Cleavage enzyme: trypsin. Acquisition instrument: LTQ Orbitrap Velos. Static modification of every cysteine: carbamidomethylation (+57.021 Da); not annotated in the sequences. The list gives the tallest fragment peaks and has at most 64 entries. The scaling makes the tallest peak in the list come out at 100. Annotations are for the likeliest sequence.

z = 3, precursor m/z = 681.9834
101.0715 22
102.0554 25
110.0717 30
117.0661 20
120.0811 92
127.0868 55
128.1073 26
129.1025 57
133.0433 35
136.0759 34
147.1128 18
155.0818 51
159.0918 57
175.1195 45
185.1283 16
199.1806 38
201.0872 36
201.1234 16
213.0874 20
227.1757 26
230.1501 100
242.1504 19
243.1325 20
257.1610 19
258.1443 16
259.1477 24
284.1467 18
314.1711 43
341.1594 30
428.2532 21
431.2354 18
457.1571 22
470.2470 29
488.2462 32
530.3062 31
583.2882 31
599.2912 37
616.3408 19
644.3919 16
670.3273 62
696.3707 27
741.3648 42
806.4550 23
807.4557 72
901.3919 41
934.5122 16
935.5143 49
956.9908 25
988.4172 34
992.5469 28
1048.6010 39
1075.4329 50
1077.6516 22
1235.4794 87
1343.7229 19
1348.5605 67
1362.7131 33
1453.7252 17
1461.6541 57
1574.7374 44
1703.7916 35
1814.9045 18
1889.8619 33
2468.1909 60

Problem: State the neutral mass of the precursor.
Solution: 2042.928 Da, obtained as 3 × (m/z − 1.00728).

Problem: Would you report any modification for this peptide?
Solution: No modification to report.

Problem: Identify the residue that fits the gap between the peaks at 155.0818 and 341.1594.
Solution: The gap amounts to 186.0776; the matching residue is tryptophan (W) at residue mass 186.0793.

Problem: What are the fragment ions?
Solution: 175.1195 (y1+), 470.2470 (y4+), 599.2912 (y5+), 670.3273 (y6+), 741.3648 (y7+), 901.3919 (y8+), 988.4172 (y9+), 1235.4794 (y11+), 1348.5605 (y12+), 1461.6541 (y13+), 1574.7374 (y14+), 1703.7916 (y15+), 1889.8619 (y16+), 155.0818 (b2+), 341.1594 (b3+), 583.2882 (b5+), 696.3707 (b6+), 127.0868 (a2+), 102.0554 (immonium E), 110.0717 (immonium H), 133.0433 (immonium C(cam)), 159.0918 (immonium W)

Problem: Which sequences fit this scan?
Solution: GPWELILCSSCAAEGTHR (confident)

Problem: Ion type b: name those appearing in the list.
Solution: b2, b3, b5 and b6.